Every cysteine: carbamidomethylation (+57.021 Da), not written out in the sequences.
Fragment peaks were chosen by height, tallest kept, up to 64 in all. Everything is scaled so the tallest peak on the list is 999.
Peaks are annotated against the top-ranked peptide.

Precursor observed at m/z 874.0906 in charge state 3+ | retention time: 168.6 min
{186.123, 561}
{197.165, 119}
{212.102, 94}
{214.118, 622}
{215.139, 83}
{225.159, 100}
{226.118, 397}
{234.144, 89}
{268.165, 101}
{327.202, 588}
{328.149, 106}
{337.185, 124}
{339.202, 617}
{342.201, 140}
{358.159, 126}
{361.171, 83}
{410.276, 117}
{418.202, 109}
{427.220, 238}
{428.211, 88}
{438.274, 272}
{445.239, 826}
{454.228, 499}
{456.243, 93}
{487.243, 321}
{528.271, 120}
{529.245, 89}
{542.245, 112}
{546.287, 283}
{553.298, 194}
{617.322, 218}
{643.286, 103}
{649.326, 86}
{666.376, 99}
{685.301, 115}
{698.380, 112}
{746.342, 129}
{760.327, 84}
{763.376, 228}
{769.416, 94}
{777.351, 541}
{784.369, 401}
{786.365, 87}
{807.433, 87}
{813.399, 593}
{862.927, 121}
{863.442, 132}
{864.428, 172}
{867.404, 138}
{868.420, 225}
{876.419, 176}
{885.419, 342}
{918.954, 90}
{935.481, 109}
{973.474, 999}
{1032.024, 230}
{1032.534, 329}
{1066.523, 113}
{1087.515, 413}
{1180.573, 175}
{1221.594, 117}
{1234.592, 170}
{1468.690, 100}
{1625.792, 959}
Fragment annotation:
* 234.144 = y2
* 445.239 = y4
* 546.287 = y5
* 617.322 = y6
* 777.351 = y7
* 876.419 = y8
* 973.474 = y9
* 487.243 = y9²⁺
* 1087.515 = y10
* 1234.592 = y11
* 1468.690 = y13
* 868.420 = y16²⁺
* 918.954 = y17²⁺
* 358.159 = b3
* 685.301 = b6
* 784.369 = b7
* 885.419 = b8
* 428.211 = y4-NH3
* 214.118 = y4-H2O²⁺
* 528.271 = y5-H2O
* 760.327 = y7-NH3
* 1180.573 = y22-H2O²⁺
* 867.404 = b8-H2O
* 1221.594 = b12-H2O
* 215.139 = a2
* 212.102 = int. NP
* 268.165 = int. PGL
* 328.149 = int. PTE
* 427.220 = int. PTEV
* 529.245 = int. PVCAT
Likeliest peptide: LEDPTEVTPGLSFFNPVCATPNSK
Probability correct: 99%
Lower-ranked matches: n/a
PTMs: only the fixed ones; Chemical formula: C116H178N28O39S; Monoisotopic mass: 2619.2527 Da; Matched intensity: 49%; Measured neutral mass: 2619.250 Da

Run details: Source organism: Homo sapiens. Sample details: strain: K562; treatment: none (nuclear proteome); extract: nuclear extract, FASP digest; method: label-free, SAX fractionation; fraction: SAX pH 3. Protease for the digest: trypsin. Which fragmentation method? HCD.